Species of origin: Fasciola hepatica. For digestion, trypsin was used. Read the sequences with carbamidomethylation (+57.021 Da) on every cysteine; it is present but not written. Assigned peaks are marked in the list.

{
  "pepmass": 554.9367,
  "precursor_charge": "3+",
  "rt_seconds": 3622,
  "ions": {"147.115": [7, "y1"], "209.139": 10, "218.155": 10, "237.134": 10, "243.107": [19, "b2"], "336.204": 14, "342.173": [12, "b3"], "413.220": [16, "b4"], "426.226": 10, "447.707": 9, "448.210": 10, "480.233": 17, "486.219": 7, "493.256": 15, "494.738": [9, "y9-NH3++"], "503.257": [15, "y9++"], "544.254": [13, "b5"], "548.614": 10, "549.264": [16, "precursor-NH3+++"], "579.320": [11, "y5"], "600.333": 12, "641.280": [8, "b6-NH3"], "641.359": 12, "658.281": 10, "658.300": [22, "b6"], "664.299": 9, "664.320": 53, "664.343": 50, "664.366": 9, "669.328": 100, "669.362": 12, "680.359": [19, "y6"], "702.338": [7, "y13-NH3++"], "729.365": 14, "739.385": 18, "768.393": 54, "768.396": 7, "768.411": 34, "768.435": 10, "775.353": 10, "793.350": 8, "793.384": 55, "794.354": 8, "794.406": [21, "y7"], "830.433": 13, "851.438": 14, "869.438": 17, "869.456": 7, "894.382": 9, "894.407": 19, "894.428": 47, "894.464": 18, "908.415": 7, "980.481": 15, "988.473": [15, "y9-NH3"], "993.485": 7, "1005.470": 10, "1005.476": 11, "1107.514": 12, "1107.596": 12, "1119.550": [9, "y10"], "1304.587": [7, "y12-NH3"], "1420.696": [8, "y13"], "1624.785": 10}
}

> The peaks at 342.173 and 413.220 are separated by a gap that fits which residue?
The step is 71.047; alanine (A) has residue mass 71.037 and matches it.

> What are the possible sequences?
NQVAMNPNNTVFDAK (99%)